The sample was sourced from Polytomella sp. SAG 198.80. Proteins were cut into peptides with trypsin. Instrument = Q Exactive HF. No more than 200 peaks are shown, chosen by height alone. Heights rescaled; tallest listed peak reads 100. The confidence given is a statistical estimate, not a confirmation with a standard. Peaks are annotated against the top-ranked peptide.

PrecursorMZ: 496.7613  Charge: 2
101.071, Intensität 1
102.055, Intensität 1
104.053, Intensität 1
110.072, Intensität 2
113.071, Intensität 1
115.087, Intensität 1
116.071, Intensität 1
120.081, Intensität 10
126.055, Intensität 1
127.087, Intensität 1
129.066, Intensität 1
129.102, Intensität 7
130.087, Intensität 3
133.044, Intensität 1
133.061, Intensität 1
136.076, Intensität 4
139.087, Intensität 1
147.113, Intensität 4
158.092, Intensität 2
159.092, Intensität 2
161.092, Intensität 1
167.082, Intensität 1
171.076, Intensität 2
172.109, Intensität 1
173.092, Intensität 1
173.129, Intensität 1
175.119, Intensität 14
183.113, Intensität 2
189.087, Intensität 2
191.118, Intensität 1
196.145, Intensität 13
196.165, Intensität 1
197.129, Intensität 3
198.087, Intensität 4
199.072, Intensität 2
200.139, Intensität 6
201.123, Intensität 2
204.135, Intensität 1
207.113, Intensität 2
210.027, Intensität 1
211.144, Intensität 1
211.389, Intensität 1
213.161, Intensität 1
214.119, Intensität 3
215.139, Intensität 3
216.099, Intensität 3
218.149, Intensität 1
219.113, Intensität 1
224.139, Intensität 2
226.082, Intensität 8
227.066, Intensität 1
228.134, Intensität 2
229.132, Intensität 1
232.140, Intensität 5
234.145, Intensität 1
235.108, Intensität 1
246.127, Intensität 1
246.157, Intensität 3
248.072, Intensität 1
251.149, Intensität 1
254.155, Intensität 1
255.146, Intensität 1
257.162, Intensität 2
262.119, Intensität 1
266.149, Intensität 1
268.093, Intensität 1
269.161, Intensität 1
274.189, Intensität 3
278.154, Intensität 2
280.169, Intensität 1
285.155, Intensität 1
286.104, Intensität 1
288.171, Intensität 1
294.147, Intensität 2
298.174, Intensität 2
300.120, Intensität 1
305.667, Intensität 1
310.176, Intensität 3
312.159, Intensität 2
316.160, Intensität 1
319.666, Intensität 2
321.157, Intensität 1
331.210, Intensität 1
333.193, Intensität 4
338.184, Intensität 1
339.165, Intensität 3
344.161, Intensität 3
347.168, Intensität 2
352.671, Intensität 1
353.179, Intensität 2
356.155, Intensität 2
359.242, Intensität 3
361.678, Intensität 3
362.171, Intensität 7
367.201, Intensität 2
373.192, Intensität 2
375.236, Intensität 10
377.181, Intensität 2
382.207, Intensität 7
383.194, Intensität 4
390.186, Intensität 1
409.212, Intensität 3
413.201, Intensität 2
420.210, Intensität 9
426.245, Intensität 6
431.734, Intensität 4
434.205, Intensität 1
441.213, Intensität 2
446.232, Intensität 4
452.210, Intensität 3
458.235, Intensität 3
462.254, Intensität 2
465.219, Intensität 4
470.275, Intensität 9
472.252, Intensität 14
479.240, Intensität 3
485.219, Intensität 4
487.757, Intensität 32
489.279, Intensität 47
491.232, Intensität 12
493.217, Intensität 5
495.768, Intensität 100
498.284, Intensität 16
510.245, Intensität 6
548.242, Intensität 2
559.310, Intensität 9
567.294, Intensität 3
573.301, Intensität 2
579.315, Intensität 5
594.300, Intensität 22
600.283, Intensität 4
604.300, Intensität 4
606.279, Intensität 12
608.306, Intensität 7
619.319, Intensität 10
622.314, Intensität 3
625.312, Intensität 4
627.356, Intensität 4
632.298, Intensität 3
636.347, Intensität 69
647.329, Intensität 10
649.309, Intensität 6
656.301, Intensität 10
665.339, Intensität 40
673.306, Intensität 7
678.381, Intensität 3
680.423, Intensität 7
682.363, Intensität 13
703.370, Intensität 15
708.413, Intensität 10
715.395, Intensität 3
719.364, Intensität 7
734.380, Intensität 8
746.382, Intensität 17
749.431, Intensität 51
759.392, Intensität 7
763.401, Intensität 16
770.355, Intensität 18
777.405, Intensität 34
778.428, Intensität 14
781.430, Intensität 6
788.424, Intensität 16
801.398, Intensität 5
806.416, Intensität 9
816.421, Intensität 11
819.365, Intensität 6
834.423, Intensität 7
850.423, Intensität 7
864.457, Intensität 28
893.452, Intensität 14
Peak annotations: 636.347 y5, 749.431 y6, 489.279 y4, 487.757 precursor-18^2+, 864.457 y7, 175.119 y1, 472.252 y4-17, 120.081 imm(F), 619.319 y5-17, 375.236 y3, 226.082 b2-18, 600.283 b5-18, 339.165 b3-18, 274.189 y2, 216.099 a2, 158.092 y1-17, 257.162 y2-17, 101.071 a1, 227.066 b2-17
Hits: {"QDLFNTVR": "very high"}
Molecular formula: C43H69N13O14; Theoretical neutral mass: 991.5087 Da; Intensity explained: 29%; Source protein: Uncharacterized protein (PPAR00522_LOCUS17208, A0A7S0VKF2); Residues: 203-210; Precursor neutral mass: 991.508 Da; Residues whose order the peaks leave open: none